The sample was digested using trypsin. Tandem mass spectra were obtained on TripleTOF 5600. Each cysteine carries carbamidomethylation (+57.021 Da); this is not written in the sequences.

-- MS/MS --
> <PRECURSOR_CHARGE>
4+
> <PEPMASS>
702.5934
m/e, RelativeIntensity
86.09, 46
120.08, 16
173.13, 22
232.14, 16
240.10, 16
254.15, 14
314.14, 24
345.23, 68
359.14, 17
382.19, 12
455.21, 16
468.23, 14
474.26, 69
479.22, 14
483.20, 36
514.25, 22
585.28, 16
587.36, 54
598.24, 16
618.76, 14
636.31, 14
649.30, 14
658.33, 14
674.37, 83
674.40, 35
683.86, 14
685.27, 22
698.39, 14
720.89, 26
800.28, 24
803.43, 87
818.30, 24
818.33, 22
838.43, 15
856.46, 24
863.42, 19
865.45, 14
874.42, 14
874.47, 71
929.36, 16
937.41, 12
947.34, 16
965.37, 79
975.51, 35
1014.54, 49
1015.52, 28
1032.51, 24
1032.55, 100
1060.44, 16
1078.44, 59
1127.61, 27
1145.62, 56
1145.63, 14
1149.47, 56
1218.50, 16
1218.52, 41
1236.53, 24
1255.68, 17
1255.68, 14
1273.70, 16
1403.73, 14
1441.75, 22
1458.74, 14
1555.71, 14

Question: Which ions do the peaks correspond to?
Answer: 232.14 [y2], 345.23 [y3], 474.26 [y4], 587.36 [y5], 803.43 [y7], 874.47 [y8], 975.51 [y9], 1032.55 [y10], 1145.62 [y11], 1458.74 [y14], 865.45 [y17^2+], 818.30 [b8], 965.37 [b9], 1078.44 [b10], 1149.47 [b11], 1236.53 [b12], 856.46 [y8-H2O], 1014.54 [y10-H2O], 1015.52 [y10-NH3], 1127.61 [y11-H2O], 1255.68 [y12-H2O], 1441.75 [y14-NH3], 240.10 [b3-H2O], 483.20 [b5-H2O], 685.27 [b7-H2O], 800.28 [b8-H2O], 947.34 [b9-H2O], 1060.44 [b10-H2O], 1218.50 [b12-H2O], 314.14 [int. GQQ]

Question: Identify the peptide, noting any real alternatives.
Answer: EGAGWDSDFLASIGQQLGTAESLELGR
ID confidence: near certain, 99%